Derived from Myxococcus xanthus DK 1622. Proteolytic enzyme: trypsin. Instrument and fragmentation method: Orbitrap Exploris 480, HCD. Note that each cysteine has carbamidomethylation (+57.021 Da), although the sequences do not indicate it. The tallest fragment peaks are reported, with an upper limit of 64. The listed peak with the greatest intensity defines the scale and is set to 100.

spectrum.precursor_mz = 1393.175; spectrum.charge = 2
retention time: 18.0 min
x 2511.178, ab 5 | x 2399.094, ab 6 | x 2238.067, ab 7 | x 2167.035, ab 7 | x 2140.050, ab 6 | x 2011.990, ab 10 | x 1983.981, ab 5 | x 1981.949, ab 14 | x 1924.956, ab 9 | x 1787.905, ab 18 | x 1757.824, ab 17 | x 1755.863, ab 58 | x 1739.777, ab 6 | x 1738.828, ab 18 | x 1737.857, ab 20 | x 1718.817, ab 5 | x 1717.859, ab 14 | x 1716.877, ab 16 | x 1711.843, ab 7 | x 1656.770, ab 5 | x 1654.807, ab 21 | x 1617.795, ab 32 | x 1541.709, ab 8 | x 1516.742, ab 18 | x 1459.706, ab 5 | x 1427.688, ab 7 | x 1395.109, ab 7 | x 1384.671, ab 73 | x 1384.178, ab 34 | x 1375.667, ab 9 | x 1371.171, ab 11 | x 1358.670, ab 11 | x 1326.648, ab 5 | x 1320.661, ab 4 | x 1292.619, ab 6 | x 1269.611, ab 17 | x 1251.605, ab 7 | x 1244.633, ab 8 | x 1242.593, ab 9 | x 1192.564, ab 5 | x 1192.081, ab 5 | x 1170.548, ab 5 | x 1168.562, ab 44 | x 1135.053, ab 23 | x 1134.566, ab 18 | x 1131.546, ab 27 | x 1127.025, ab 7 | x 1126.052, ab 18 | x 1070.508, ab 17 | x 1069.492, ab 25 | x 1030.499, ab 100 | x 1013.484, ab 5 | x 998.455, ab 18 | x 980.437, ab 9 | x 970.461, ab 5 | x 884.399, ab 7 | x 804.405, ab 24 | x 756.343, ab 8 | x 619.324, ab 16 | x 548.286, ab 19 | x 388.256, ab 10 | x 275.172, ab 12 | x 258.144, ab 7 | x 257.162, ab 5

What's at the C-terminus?
The residue is lysine (K).

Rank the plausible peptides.
TTVTDQGASHAVTGTNLTPEGQACIQK
Chance of being right: 0.98
Next best: none close

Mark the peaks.
y2-H2O	257.162
y2-NH3	258.144
y2	275.172
y3	388.256
y4	548.286
y5	619.324
y7	804.405
a10	970.461
b10-H2O	980.437
b10	998.455
y9	1030.499
b11	1069.492
y22-NH3^2	1126.052
y10	1131.546
y22^2	1134.566
b12	1168.562
y23^2	1192.081
y24^2	1242.593
y11	1244.633
b13-H2O	1251.605
b13	1269.611
y12	1358.670
prec-H2O^2	1384.178
prec-NH3^2	1384.671
b15	1427.688
y14	1516.742
b16	1541.709
y15	1617.795
b17	1654.807
b18-H2O	1737.857
b18-NH3	1738.828
b18	1755.863
y17	1787.905
y18	1924.956
b20	1981.949
y19	2011.990
y21	2140.050
b22	2167.035
b23	2238.067
b25	2511.178

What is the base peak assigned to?
The identity of the m/z 1030.499 peak is y9: the last 9 residues (PEGQACIQK), charge 1+.

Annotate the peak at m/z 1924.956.
The peak at m/z 1924.956 is assigned to y18, which represents the last 18 residues (HAVTGTNLTPEGQACIQK), charge 1+.

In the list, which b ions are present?
b10, b11, b12, b13, b15, b16, b17, b18, b20, b22, b23 and b25.

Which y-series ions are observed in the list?
y2, y3, y4, y5, y7, y9, y10, y11, y12, y14, y15, y17, y18, y19, y21, y22, y23 and y24.